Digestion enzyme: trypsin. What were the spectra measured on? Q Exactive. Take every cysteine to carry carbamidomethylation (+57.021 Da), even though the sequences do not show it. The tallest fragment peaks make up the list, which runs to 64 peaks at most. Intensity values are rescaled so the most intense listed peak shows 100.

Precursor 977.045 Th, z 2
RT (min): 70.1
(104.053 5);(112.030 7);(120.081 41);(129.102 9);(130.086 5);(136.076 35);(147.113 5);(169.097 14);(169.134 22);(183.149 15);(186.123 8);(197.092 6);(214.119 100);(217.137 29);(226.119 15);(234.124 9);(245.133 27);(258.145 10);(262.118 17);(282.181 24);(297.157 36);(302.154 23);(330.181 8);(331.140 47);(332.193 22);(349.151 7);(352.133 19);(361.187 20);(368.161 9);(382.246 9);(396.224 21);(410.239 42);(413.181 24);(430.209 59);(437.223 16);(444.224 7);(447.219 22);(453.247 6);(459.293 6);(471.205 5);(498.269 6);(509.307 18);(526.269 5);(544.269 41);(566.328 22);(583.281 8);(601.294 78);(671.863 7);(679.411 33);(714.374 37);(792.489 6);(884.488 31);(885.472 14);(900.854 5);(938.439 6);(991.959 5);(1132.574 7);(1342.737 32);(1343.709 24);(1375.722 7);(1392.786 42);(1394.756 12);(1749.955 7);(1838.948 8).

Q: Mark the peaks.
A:
214.12 b2
601.29 y7
430.21 b4-H2O
331.14 internal-NFS-H2O
410.24 internal-PAGAI
1392.79 y16
120.08 immonium F
544.27 y6
714.37 y8
297.16 internal-PAGA
884.49 y10
282.18 internal-IPA
447.22 y5
332.19 y4
361.19 b3
509.31 internal-PAGAIV
262.12 internal-NF
226.12 internal-PAG
169.10 internal-PA
258.15 y3-NH3
234.12 internal-NF-CO
129.10 y1-H2O
186.12 a2
349.15 internal-NFS
1749.96 b19
197.09 b2-NH3
130.09 y1-NH3
147.11 y1

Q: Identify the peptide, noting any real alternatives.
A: {"VNFSIPAGAIVGIIGPN(deam)GAGK": "confident, 99%"}

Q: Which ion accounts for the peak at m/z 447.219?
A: The ion y5 accounts for m/z 447.219: the last 5 residues (NGAGK), charge 1+.

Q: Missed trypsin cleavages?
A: No site was missed.

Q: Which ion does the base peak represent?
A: m/z 214.119 = b2; the first 2 residues (VN), charge 1+.